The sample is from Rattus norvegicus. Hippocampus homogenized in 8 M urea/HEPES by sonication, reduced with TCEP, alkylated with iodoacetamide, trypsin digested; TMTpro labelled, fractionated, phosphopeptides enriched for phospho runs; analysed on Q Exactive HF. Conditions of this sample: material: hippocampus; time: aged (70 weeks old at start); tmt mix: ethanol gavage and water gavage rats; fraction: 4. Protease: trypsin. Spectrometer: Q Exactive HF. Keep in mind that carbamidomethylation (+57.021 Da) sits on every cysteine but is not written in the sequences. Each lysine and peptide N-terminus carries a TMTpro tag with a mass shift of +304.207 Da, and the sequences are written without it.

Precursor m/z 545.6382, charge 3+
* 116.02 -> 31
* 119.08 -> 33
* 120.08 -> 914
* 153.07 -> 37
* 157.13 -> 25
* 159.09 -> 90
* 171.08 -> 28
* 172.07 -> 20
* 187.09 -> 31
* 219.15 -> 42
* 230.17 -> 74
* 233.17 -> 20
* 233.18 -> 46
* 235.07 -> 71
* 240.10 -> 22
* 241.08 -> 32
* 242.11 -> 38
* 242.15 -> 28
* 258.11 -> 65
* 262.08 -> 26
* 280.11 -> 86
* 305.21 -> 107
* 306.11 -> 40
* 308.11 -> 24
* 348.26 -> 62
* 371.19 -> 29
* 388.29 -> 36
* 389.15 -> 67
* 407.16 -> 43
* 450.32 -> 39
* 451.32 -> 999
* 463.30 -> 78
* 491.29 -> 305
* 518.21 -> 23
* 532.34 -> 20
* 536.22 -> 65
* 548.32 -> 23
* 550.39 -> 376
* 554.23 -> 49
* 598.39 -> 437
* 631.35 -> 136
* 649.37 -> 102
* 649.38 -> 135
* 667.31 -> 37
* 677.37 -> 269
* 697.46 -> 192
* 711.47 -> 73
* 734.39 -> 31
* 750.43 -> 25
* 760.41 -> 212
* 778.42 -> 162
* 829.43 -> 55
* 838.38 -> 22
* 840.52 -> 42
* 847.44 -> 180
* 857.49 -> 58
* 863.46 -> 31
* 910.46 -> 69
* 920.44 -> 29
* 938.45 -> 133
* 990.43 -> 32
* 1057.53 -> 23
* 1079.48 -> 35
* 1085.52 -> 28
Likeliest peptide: WWTCFVK, probability 99%
PTMs: only the fixed ones
Molecular formula: C67[13C]14H117N13[15N]4O16S
Share of listed intensity explained: 65%
Backbone bonds with an ion: 6 of 6
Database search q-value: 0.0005
Measured neutral mass: 1633.893 Da
Labelled peaks: y1 451.32; y2 550.39; y3 697.46; y4 857.49; b1 491.29; b2 677.37; b3 778.42; b4 938.45; b5 1085.52; b3-H2O 760.41; b4-H2O 920.44; a1 463.30; a2 649.38; a3 750.43; a4 910.46; a5 1057.53; internal-TC 262.08; internal-CF-CO 280.11; internal-CF 308.11; Imm-F 120.08; Imm-W 159.09; intact tag 305.21